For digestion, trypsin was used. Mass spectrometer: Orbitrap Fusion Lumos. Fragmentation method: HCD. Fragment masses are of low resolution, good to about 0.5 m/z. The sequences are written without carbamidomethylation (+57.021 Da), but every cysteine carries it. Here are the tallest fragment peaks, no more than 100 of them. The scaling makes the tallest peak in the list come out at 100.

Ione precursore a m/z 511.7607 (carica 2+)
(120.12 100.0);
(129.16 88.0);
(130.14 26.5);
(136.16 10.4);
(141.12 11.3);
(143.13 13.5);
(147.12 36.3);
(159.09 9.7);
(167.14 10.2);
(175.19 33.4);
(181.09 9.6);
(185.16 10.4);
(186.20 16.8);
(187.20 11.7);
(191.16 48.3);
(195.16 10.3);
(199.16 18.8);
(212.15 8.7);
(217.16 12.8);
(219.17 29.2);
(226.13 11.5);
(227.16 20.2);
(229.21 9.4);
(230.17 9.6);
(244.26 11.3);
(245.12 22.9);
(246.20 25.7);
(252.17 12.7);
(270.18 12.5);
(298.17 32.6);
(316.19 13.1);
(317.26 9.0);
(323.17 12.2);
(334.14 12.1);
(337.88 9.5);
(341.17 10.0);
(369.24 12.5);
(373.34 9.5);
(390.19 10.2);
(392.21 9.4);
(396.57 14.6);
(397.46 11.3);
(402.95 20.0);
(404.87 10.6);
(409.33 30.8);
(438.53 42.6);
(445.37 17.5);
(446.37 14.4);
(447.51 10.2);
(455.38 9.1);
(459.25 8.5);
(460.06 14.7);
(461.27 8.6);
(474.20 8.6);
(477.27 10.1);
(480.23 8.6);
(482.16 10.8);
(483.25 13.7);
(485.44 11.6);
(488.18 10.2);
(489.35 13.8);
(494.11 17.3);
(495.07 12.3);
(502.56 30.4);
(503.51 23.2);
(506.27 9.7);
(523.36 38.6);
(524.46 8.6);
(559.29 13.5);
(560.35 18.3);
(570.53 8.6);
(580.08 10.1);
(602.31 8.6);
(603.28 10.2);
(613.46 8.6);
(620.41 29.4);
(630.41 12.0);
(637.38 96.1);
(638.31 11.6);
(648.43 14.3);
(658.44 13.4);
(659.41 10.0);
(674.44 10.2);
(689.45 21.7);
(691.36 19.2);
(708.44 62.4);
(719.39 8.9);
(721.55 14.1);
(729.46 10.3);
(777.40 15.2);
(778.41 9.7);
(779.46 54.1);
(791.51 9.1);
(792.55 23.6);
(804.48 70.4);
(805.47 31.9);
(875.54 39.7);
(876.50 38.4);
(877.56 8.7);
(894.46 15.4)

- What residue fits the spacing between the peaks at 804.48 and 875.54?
  For a gap of 71.06, the match is alanine (A), with residue mass 71.04.

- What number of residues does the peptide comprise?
  9 amino acid residues.

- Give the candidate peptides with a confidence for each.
  FADEDKAVK 99%

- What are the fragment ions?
  147.12 (y1) | 246.20 (y2) | 317.26 (y3) | 445.37 (y4) | 689.45 (y6) | 804.48 (y7) | 875.54 (y8) | 438.53 (y8(2+)) | 219.17 (b2) | 334.14 (b3) | 777.40 (b7) | 129.16 (y1-H2O) | 229.21 (y2-NH3) | 316.19 (b3-H2O) | 191.16 (a2) | 560.35 (y5 or b5-H2O) | 502.56 (p-H2O(2+)) | 778.41 (b7 iso1) | 805.47 (y7 iso1)

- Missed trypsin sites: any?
  1, namely after K6.